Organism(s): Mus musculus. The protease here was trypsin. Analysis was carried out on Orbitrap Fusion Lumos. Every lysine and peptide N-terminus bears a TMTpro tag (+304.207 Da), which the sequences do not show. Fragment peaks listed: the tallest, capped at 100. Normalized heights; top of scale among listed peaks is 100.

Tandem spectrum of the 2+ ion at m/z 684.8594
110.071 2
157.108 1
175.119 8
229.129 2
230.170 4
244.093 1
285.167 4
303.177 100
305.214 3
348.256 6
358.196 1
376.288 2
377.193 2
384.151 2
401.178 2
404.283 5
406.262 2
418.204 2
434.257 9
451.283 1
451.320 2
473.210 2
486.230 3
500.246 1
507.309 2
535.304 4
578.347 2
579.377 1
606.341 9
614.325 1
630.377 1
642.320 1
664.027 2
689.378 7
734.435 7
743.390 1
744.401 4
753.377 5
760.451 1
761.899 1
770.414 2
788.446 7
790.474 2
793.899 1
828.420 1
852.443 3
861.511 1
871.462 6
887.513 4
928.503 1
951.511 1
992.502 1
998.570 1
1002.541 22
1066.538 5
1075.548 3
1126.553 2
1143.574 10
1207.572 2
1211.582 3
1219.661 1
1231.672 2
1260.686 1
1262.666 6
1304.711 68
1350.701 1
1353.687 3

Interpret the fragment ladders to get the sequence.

Precursor m/z 684.8594, charge 2+, neutral mass 1367.704 Da.

y series (read from the C-terminus; start 19.018, water plus a proton):
y1 175.119: +156.101 = R
y2 303.177: +128.058 = Q
y3 418.204: +115.027 = D
End of the y ladder to MH+: 950.51 = a gap of unknown composition

b series | from N-terminus | start H+ (1.007):
b1 434.257: +433.250 = E with the terminal +304.21
b2 535.304: +101.047 = T
b3 606.341: +71.037 = A
b4 753.377: +147.036 = M(+15.99)
b5 852.443: +99.066 = V
b6 951.511: +99.068 = V
b7 1066.538: +115.027 = D
Between the last b ion and the whole peptide (MH+ - H2O): 284.16 = perhaps Q + R (order unknown)

The peptide in the match is ETAM[Oxidation]VVDQR, at 1367.704 Da by calculation.

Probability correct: 0.99
Annotation: y2 = 303.177 | b7-CH4SO = 1002.541 | b3 = 606.341 | b1 = 434.257 | y1 = 175.119 | b4-CH4SO = 689.378 | b5-CH4SO = 788.446 | y8-CH4SO = 871.462 | b4 = 753.377 | b7 = 1066.538 | y2-H2O = 285.167 | b2 = 535.304 | b6-CH4SO = 887.513 | b5 = 852.443 | intact tag = 305.214 | y3-NH3 = 401.178 | a1 = 406.262 | y7-CH4SO = 770.414 | a2 = 507.309 | a3 = 578.347 | y3 = 418.204 | b6 = 951.511 | int DQ = 244.093 | y1-H2O = 157.108 | y4-NH3 = 500.246